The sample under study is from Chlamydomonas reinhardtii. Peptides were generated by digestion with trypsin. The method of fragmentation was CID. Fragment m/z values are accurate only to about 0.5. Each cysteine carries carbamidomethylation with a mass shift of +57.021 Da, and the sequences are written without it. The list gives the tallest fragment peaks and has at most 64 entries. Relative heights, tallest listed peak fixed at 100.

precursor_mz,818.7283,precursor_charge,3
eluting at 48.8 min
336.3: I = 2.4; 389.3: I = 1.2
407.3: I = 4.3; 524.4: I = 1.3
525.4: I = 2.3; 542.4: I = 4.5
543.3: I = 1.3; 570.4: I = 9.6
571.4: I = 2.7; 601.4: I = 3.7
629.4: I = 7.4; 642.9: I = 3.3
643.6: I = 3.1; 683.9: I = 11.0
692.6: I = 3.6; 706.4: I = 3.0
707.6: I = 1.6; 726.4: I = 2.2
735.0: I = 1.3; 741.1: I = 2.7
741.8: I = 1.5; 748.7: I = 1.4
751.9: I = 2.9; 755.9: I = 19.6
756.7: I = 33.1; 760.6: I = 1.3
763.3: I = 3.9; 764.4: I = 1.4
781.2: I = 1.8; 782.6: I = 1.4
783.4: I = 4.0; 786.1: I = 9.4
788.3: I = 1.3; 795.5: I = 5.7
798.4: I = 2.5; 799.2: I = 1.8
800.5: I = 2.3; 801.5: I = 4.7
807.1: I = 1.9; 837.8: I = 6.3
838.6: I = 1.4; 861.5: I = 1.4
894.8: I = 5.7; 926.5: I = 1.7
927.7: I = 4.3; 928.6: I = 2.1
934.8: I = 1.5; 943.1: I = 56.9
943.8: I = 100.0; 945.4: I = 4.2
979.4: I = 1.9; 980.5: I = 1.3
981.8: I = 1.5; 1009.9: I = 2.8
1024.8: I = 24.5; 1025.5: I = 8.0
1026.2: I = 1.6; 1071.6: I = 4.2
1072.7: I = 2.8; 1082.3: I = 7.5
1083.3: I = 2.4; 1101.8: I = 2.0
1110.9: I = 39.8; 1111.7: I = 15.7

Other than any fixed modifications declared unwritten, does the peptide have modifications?
No, there is none to report.

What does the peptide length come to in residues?
Length: 21 residues.

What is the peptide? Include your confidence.
  AYGDYPNYPEGRPLFLPEAER, secure

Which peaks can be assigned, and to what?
{"601.4": "y5+", "1071.6": "y9+", "642.9": "y11++", "755.9": "y13++", "837.8": "y14++", "894.8": "y15++", "943.1": "y16++", "1024.8": "y17++", "1082.3": "y18++", "1110.9": "y19++", "407.3": "b4+", "570.4": "b5+", "692.6": "b12++", "571.4": "b5+ 13C", "1072.7": "y9+ 13C"}

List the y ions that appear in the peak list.
y5, y9, y11, y13, y14, y15, y16, y17, y18 and y19.

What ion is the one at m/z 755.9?
m/z 755.9, ion y13++, the last 13 residues (PEGRPLFLPEAER), charge 2+.

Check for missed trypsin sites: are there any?
No missed sites.

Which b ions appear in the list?
b4, b5 and b12.